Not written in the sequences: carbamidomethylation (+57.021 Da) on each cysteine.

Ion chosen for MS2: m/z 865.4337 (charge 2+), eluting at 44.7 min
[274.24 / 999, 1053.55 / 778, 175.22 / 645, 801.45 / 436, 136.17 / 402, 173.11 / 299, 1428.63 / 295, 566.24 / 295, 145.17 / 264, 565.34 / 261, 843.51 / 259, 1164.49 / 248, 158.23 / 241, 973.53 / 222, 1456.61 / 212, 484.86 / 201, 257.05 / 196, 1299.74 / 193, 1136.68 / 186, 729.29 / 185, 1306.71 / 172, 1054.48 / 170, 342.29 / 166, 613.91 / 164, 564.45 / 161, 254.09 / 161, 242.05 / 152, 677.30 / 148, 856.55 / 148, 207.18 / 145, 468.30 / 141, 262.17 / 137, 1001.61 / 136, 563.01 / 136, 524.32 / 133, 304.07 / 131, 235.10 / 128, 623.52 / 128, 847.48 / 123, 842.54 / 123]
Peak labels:
175.22: y(1) +R
274.24: y(2) +V
566.24: y(4) +YE
729.29: y(5) +Y
842.54: y(6) +L
1053.55: y(8) +PN
173.11: b(2) +TA
677.30: b(6)
1001.61: b(9) +PNL
1164.49: b(10) +Y
1456.61: b(12) +YE
257.05: y(2)-NH3
1306.71: y(10)-NH3
242.05: b(3)-H2O
145.17: a(2)
973.53: a(9)
1428.63: a(12)
856.55: p-H2O++
136.17: immonium Y
1054.48: y(8) 13C
Interpretation: TASFNRPNLYYEVR
Reliability: high
Also possible: none
Modifications: none; Error: -3.2 ppm; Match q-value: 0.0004; Neutral mass: 1728.853 Da; Peptide ends: one end was not made by the enzyme

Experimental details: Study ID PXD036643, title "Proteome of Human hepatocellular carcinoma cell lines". The sample under study is from Homo sapiens. The sample: run type: fraction series; strain: HCCLM3; material: cultured cells; health: hepatocellular carcinoma; medium: DMEM with 10% fetal bovine serum; extract: whole-cell lysate tryptic peptides, high-pH reversed-phase fractionated; fraction: 5. For digestion, trypsin was used. For these measurements the instrument was Q Exactive HF and fragmentation was done by HCD. Expect fragment mass errors of up to 0.5 m/z.